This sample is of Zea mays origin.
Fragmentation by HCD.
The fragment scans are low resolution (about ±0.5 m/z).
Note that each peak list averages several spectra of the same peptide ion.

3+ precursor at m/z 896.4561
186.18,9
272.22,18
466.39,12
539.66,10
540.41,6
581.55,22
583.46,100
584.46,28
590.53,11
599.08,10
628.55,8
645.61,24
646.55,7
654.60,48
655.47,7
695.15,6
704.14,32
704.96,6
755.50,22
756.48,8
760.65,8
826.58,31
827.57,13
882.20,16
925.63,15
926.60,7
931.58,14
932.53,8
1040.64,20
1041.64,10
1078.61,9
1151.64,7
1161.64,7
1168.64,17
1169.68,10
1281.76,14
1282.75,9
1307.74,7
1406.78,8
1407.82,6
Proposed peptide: NVVHHSAGEFTQVLQDVAGDPTLPR - 99%
PTMs: none
Calculated mass: 2686.3463 Da
Explained intensity: 91%
Fragment annotation:
  186.18 a2
  272.22 y2
  466.39 b9 2+
  539.66 b10 2+
  581.55 b11-H2O 2+
  583.46 y5
  584.46 y5 isotope
  590.53 b11 2+
  645.61 b12-H2O 2+
  654.60 b12 2+
  695.15 b13-H2O 2+
  704.14 b13 2+
  755.50 y7
  756.48 y7 isotope
  760.65 b14 2+
  826.58 y8
  827.57 y8 isotope
  882.20 b16 2+
  925.63 y9
  926.60 y9 isotope
  931.58 b9 or b17 2+
  1040.64 y10
  1041.64 y10 isotope
  1078.61 b10
  1161.64 b11-H2O
  1168.64 y11
  1169.68 y11 isotope
  1281.76 y12
  1282.75 y12 isotope
  1307.74 b12
  1406.78 b13
  1407.82 b13 isotope